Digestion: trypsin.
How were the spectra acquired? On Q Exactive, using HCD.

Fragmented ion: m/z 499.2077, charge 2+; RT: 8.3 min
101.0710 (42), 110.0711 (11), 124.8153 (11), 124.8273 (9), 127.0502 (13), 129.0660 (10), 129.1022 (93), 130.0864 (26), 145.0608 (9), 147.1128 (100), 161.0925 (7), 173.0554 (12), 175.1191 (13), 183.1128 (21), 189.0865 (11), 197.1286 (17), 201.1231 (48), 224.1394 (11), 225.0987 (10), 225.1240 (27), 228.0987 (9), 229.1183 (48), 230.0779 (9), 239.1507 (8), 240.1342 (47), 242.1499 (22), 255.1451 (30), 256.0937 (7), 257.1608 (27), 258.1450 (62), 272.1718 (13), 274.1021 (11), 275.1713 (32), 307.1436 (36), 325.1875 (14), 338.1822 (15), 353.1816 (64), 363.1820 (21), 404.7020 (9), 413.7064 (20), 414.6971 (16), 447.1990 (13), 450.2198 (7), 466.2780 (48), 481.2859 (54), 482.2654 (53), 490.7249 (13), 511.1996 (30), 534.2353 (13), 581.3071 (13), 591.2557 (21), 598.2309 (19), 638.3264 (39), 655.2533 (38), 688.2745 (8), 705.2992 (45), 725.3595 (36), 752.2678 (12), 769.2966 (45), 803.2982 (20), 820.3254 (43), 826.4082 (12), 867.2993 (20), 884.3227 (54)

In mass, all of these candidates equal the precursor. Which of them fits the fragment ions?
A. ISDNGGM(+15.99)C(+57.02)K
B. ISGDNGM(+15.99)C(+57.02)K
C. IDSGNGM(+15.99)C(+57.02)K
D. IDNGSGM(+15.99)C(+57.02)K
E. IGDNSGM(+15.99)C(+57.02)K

D = IDNGSGM(+15.99)C(+57.02)K.

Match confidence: 0.99
Annotation: 129.1022 is y1-H2O | 130.0864 is y1-NH3 | 147.1128 is y1 | 201.1231 is a2 | 229.1183 is b2 | 307.1436 is y2 | 447.1990 is y4-CH4SO | 511.1996 is y4 | 534.2353 is y5-CH4SO | 591.2557 is y6-CH4SO | 598.2309 is y5 | 655.2533 is y6 | 705.2992 is y7-CH4SO | 752.2678 is y7-NH3 | 769.2966 is y7 | 820.3254 is y8-CH4SO | 867.2993 is y8-NH3 | 884.3227 is y8